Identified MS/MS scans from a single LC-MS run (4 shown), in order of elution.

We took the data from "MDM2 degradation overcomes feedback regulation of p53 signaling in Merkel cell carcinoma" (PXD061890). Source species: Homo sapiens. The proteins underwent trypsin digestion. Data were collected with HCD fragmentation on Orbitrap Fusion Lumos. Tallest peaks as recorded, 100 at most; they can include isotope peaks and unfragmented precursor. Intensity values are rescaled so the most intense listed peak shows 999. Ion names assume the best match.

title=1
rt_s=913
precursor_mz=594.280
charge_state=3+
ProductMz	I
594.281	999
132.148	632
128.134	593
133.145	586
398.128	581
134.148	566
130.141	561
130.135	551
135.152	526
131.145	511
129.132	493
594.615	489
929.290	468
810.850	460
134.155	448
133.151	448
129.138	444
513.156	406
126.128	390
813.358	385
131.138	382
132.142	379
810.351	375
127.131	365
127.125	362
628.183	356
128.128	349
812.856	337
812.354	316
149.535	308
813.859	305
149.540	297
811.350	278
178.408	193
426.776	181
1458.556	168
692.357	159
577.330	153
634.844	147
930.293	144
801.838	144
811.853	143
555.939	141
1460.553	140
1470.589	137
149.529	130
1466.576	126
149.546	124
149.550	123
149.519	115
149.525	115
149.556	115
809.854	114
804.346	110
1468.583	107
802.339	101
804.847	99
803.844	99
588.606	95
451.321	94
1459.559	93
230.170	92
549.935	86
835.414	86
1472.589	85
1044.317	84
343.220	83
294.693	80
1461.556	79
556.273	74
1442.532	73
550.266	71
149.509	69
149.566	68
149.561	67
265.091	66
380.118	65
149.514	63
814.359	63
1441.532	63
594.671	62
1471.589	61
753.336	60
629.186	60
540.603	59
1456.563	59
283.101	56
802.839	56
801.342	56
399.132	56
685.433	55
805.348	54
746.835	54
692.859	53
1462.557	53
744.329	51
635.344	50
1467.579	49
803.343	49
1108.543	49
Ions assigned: y3 398.128, y4 513.156, y5 628.183, y7 929.290, y8 1044.317, b2 2+ 426.776, b4 2+ 577.330, b5 2+ 634.844, b6 2+ 692.357, y3-H2O 380.118, precursor-NH3 3+ 588.606, precursor 3+ 594.281, reporter ion 126.128, reporter ion 127.125, reporter ion 127.131, reporter ion 128.128, reporter ion 128.134, reporter ion 129.132, reporter ion 129.138, reporter ion 130.135, reporter ion 130.141, reporter ion 131.138, reporter ion 131.145, reporter ion 132.142, reporter ion 132.148, reporter ion 133.145, reporter ion 133.151, reporter ion 134.148, reporter ion 134.155, reporter ion 135.152, y3 isotope 399.132, precursor 3+ isotope 594.615, y5 isotope 629.186, b5 2+ isotope 635.344, b6 2+ isotope 692.859, y7 isotope 930.293
Suggested sequence: [+304.2071]-K[+304.2071]DWDDDQND with a sodium ion in place of a proton (+21.982 Da) (unlocalised)
Estimated confidence: high
Protein's organism: Homo sapiens
Precursor neutral mass: 1779.818 Da

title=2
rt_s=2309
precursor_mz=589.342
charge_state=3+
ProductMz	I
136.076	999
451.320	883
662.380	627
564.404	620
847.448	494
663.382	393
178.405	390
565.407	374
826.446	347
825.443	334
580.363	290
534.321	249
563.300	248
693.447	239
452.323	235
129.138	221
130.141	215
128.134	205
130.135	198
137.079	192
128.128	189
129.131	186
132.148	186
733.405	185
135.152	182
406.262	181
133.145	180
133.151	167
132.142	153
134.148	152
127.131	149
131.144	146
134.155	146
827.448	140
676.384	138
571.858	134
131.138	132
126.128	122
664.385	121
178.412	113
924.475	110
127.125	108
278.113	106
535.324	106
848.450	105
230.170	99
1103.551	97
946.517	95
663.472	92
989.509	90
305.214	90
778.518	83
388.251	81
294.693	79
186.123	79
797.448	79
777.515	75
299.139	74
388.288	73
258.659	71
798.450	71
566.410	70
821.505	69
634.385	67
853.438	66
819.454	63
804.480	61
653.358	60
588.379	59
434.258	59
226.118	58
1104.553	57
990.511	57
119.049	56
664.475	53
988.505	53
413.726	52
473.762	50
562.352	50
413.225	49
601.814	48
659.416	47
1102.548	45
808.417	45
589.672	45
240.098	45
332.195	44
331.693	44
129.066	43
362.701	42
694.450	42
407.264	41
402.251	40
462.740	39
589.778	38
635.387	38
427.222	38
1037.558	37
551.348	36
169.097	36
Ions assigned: y1 451.320, y2 564.404, y3 663.472, y4 777.515, b1 406.262, b2 534.321, b3 662.380, b4 825.443, b5 988.505, b6 1102.548, b4-NH3 808.417, a3 634.385, a4 797.448, int(YN) 278.113, Imm-Y 136.076, cleaved tag 305.214, reporter ion 126.128, reporter ion 127.125, reporter ion 127.131, reporter ion 128.128, reporter ion 128.134, reporter ion 129.131, reporter ion 129.138, reporter ion 130.135, reporter ion 130.141, reporter ion 131.138, reporter ion 131.144, reporter ion 132.142, reporter ion 132.148, reporter ion 133.145, reporter ion 133.151, reporter ion 134.148, reporter ion 134.155, reporter ion 135.152, Imm-Y isotope 137.079, b1 isotope 407.264, y1 isotope 452.323, b2 isotope 535.324, y2 isotope 565.407, y2 2nd isotope 566.410, a3 isotope 635.387, b3 isotope 663.382, b3 2nd isotope 664.385, y3 isotope 664.475, y4 isotope 778.518, a4 isotope 798.450, b4 isotope 826.446, b4 2nd isotope 827.448, b5 isotope 989.509, b5 2nd isotope 990.511, b6 isotope 1103.551, b6 2nd isotope 1104.553
Suggested sequence: [+304.2071]-TQQYYNVLK[+304.2071] picked at isotope +1
Estimated confidence: very high
Cleavages seen: 8 of 8
Protein's organism: Homo sapiens
Precursor neutral mass: 1765.004 Da (M+1 peak)
Order not fixed by the main ion series: none

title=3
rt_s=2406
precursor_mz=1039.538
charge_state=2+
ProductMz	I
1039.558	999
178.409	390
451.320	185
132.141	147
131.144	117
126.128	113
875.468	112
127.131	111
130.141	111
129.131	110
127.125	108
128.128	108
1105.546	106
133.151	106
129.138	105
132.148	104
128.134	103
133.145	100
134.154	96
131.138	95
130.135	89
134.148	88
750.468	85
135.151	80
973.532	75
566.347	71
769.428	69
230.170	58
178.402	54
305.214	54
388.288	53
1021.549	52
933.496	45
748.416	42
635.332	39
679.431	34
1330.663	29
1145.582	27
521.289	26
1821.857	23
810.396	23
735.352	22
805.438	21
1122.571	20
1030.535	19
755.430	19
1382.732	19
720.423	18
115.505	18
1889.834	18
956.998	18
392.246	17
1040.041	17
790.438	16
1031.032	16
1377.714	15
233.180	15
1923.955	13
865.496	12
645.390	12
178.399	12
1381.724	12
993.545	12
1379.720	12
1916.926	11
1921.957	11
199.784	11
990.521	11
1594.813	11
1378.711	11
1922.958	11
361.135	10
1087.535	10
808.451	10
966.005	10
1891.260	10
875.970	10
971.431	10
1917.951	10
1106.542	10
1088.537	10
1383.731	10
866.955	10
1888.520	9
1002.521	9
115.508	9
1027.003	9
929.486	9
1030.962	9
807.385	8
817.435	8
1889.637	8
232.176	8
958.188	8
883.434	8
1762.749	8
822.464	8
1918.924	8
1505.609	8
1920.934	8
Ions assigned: y5 973.532, y7 1145.582, y9 1330.663, b1 392.246, b2 521.289, b3 635.332, b4 748.416, b5 805.438, b6 933.496, b7 990.521, b8 1105.546, b9 2+ 769.428, b11 2+ 875.468, b12 2+ 956.998, b8-H2O 1087.535, b11-NH3 2+ 866.955, a4 720.423, precursor-H2O 2+ 1030.535, int(DK[+304.2071]P) 645.390, int(K[+304.2071]PDY) 808.451, cleaved tag 305.214, reporter ion 126.128, reporter ion 127.125, reporter ion 127.131, reporter ion 128.128, reporter ion 128.134, reporter ion 129.131, reporter ion 129.138, reporter ion 130.135, reporter ion 130.141, reporter ion 131.138, reporter ion 131.144, reporter ion 132.141, reporter ion 132.148, reporter ion 133.145, reporter ion 133.151, reporter ion 134.148, reporter ion 134.154, reporter ion 135.151, b11 2+ isotope 875.970, precursor-H2O 2+ isotope 1031.032, b8-H2O isotope 1088.537, b8 isotope 1106.542
Suggested sequence: [+304.2071]-SENLGQGDK[+304.2071]PDYF
Estimated confidence: very high
Cleavages seen: 11 of 12
Protein's organism: Homo sapiens
Precursor neutral mass: 2077.061 Da
Order not fixed by the main ion series: P10-D11

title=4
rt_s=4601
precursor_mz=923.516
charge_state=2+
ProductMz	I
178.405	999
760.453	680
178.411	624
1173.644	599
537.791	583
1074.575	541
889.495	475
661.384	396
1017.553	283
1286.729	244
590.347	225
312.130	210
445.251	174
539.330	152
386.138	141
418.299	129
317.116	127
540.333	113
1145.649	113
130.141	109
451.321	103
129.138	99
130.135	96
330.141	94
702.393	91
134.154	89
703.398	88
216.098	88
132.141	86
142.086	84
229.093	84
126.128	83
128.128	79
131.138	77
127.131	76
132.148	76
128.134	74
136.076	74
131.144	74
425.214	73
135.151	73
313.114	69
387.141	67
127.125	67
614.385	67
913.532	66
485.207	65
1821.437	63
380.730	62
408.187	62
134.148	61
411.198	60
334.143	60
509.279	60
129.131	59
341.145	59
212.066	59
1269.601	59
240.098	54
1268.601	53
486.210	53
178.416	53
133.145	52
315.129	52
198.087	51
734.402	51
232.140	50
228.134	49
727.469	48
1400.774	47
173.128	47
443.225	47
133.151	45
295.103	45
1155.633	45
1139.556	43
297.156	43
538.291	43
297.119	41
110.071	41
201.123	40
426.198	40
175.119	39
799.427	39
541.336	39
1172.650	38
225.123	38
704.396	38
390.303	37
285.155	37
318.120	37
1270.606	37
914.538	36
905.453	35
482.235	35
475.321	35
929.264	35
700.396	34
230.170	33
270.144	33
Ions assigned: b1 418.299, b2 475.321, b3 590.347, b4 661.384, b5 760.453, b6 889.495, b7 1017.553, b8 1074.575, b9 1173.644, b10 1286.729, b11 1400.774, b9-H2O 1155.633, a1 390.303, a9 1145.649, int(QGV) 285.155, int(EQG-H2O) 297.119, int(NNT-H2O) 312.130, int(EQG) 315.129, int(NNT) 330.141, int(INNT) 443.225, reporter ion 126.128, reporter ion 127.125, reporter ion 127.131, reporter ion 128.128, reporter ion 128.134, reporter ion 129.131, reporter ion 129.138, reporter ion 130.135, reporter ion 130.141, reporter ion 131.138, reporter ion 131.144, reporter ion 132.141, reporter ion 132.148, reporter ion 133.145, reporter ion 133.151, reporter ion 134.148, reporter ion 134.154, reporter ion 135.151
Suggested sequence: [+304.2071]-LGDAVEQGVINNTVL
Estimated confidence: very high
Cleavages seen: 11 of 14
Protein's organism: Homo sapiens
Precursor neutral mass: 1845.017 Da
Order not fixed by the main ion series: N12-L15